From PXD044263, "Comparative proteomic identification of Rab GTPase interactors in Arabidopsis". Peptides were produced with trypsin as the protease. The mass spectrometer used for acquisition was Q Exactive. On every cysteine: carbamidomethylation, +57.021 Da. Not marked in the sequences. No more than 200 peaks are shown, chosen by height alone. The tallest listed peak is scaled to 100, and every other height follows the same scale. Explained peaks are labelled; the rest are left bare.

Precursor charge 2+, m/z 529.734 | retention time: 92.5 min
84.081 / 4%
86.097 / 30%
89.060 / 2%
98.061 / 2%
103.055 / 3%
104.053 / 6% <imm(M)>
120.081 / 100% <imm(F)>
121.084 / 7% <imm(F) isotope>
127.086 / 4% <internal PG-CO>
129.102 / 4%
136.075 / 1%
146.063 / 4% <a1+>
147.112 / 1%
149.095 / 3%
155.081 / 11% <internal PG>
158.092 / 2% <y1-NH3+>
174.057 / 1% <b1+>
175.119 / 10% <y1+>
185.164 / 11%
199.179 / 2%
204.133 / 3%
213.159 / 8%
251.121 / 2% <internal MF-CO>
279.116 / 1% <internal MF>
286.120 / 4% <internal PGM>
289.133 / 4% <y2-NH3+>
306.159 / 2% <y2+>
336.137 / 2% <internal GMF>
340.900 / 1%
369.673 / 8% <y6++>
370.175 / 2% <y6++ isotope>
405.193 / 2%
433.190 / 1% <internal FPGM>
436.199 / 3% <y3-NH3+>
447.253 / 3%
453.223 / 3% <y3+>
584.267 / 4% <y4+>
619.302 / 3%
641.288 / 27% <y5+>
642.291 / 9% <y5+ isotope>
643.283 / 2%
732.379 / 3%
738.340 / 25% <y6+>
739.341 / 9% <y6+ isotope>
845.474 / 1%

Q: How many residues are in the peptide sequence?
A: It contains 8 residues.

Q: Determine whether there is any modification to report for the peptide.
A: Yes. What should be reported: acetylation on the N-terminus.

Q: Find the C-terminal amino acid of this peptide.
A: That is arginine (R).

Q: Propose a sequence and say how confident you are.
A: [Acetyl]-MFPGMFMR
How sure: confident
Other contenders: none

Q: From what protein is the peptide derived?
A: Mitochondrial import receptor subunit TOM6 homolog (TOM6, Q9XIA7), residues 1 to 8 (shared; other genes: 1).

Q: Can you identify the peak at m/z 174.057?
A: m/z 174.057 corresponds to b1+, i.e. the first residue (M), charge 1+.

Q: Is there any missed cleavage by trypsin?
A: No missed sites.

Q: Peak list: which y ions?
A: y1, y2, y3, y4, y5 and y6.